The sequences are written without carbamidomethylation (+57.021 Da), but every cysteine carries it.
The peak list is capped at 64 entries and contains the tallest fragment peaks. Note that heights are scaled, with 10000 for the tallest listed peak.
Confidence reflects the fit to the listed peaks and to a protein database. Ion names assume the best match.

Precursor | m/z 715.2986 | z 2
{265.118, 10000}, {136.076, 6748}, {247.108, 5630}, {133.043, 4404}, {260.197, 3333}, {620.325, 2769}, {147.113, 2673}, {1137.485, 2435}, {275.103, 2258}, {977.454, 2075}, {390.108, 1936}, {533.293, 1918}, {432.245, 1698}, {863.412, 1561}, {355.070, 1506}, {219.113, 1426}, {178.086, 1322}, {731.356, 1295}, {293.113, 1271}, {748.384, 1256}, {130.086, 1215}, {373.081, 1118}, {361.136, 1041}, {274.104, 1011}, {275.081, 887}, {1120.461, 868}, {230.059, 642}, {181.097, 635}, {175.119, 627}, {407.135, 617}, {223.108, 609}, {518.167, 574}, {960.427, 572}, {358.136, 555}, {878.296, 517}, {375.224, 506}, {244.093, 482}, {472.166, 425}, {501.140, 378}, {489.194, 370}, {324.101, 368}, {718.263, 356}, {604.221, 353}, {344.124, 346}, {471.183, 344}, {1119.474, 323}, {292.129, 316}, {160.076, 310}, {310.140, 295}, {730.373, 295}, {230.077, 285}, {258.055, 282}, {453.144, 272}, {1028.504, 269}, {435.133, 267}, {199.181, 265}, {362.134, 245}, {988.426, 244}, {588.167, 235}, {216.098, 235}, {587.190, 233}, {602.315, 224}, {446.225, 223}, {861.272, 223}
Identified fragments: 147.11: y1, 260.20: y2, 375.22: y3, 432.25: y4, 533.29: y5, 620.33: y6, 748.38: y7, 863.41: y8, 977.45: y9, 1137.49: y10, 293.11: b2, 453.14: b3, 130.09: y1-NH3, 602.32: y6-H2O, 730.37: y7-H2O, 731.36: y7-NH3, 960.43: y9-NH3, 1119.47: y10-H2O, 1120.46: y10-NH3, 275.10: b2-H2O, 435.13: b3-H2O, 265.12: a2, 216.10: internal QS, 230.08: internal ND, 244.09: internal DQ, 274.10: internal TGD, 275.08: internal CN, 324.10: internal YC, 358.14: internal NDQ, 361.14: internal STGD, 390.11: internal CND, 518.17: internal CNDQ, 133.04: C(cam) immonium, 136.08: Y immonium
Plausible peptides:
* (ac)-SYCNDQSTGDIK, probability 99%
Mods: acetylation on the N-terminus
Precursor mass error: -0.1 ppm
Share of listed intensity explained: 74%
Bonds covered: 10 of 11
Source protein: Hypoxanthine-guanine phosphoribosyltransferase (HPRT1, P00492)
Residues: 104-115
Taxon: Homo sapiens
Neutral mass: 1428.583 Da
Stretches of unproven order: S1-Y2

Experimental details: The sample was obtained from Homo sapiens. Recorded for this sample: clinical group: histologically normal; time: fetal; material: ovary; extract: SDS-PAGE gel protein fractionation; method: gel fractionation, LTQ Orbitrap Velos; fraction: 20. Proteins were proteolysed with trypsin. Frag. method: HCD.